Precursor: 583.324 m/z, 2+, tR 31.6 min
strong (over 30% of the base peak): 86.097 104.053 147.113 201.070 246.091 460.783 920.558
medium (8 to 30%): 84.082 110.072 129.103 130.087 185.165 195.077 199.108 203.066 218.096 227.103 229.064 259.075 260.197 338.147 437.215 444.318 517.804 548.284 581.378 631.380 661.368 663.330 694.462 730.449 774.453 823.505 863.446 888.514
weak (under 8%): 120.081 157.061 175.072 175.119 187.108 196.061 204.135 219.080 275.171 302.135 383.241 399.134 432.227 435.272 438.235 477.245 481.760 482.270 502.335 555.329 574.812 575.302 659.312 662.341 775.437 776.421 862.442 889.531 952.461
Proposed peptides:
#1 MNPELHALIK, probability 0.99
PTMs: none
From protein: DUF1778 domain-containing protein (GPY51_05535, A0A6L9JPL8)
Identified fragments: 84.082 (K-NH3 immonium), 86.097 (L/I immonium), 104.053 (M immonium), 110.072 (H immonium), 129.103 (y1-H2O), 130.087 (y1-NH3), 147.113 (y1), 199.108 (int. PE-CO), 218.096 (a2), 227.103 (int. PE), 229.064 (b2-NH3), 246.091 (b2), 260.197 (y2), 435.272 (int. LHAL), 444.318 (y4), 460.783 (y8^2), 477.245 (int. PELH), 517.804 (y9^2), 548.284 (int. PELHA), 574.812 (parent-NH3^2), 581.378 (y5), 661.368 (int. PELHAL), 694.462 (y6), 823.505 (y7), 920.558 (y8)

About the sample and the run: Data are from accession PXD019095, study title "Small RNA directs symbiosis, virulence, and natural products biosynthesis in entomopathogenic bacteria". Sample origin: Photorhabdus laumondii. Digestion protease: trypsin. The mass spectrometer was Q Exactive.